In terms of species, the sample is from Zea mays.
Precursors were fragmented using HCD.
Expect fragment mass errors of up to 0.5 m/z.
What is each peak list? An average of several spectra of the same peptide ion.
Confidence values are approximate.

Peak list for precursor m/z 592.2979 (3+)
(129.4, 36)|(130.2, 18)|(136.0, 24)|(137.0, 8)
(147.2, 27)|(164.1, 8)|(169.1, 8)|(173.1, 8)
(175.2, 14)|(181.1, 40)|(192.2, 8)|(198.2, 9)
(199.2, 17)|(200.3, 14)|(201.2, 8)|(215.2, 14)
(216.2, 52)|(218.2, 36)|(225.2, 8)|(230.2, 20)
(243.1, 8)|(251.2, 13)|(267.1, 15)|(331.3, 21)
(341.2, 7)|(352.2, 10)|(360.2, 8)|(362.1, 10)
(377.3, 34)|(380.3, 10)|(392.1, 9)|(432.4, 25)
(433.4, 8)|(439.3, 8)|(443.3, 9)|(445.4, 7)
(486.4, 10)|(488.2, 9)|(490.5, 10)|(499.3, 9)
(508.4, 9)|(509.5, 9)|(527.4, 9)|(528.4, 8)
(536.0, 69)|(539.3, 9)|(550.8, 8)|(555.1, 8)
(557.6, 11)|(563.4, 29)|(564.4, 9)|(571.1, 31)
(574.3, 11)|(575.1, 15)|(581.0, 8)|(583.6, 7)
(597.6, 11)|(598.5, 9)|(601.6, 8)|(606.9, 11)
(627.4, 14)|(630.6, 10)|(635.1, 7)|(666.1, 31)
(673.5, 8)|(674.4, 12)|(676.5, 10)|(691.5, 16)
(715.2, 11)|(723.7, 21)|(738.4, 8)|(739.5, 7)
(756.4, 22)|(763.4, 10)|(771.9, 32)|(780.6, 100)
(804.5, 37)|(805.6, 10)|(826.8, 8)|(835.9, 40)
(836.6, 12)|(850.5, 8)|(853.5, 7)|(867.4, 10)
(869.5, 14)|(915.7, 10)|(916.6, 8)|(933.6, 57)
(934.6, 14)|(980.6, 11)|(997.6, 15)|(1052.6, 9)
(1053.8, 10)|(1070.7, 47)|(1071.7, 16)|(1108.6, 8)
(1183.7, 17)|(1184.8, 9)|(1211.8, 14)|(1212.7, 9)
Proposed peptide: SQNDFLHELQMTLAK
Conf.: 0.99
Intensity explained: 45%
Ion assignments: y1 (147.2) | b2-NH3 (199.2) | b2 (216.2) | y2 (218.2) | y3 (331.3) | y4 (432.4) | y4 isotope (433.4) | b4 (445.4) | b8++ (486.4) | y9++ (536.0) | y5 (563.4) | y5 isotope (564.4) | b5-H2O (574.3) | y10-H2O++ (583.6) | b10++ (606.9) | y11++ (666.1) | y6-H2O (673.5) | y6-NH3 (674.4) | y6 (691.5) | y12++ (723.7) | y13++ (780.6) | y7 (804.5) | y7 isotope (805.6) | y8 (933.6) | y8 isotope (934.6) | y9 (1070.7) | y9 isotope (1071.7) | y10 (1183.7) | y10 isotope (1184.8)